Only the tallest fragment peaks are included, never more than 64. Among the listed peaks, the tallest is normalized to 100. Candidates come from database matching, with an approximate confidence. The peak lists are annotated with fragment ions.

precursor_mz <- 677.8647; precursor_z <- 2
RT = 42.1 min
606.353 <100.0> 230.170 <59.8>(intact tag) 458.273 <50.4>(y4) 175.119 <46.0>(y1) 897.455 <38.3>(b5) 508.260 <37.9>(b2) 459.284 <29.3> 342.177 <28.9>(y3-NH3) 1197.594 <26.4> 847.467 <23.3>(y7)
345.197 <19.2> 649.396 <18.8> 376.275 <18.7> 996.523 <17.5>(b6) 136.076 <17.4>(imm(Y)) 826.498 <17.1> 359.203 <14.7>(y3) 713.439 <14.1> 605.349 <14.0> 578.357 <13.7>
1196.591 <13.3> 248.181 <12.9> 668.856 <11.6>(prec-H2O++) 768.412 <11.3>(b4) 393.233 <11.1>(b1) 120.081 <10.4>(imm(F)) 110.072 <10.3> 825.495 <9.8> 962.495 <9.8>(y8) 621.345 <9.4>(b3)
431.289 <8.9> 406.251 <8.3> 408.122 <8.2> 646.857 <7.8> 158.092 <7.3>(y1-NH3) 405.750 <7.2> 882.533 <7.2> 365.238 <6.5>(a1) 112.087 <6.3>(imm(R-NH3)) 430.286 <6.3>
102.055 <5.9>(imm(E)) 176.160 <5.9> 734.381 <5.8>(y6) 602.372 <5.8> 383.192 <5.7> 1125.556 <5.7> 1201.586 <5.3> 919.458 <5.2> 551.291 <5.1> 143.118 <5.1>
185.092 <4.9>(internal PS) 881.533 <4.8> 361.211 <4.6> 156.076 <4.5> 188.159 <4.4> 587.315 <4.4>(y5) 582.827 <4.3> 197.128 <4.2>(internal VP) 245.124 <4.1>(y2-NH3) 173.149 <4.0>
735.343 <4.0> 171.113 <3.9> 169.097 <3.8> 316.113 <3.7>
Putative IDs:
1) [TMT6plex]-YN[Deamidated]LFEVPSR, firm
Molecular formula: C60[13C]4H96N13[15N]O18; Organism: Oceanidesulfovibrio marinus; Residues whose order the peaks leave open: P7-S8

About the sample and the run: Sample origin: Oceanidesulfovibrio marinus. The sample: run type: fraction series; strain: CS1; material: cells. Peptides were generated by digestion with trypsin. Mass spectrometer Q Exactive Plus, fragmentation HCD.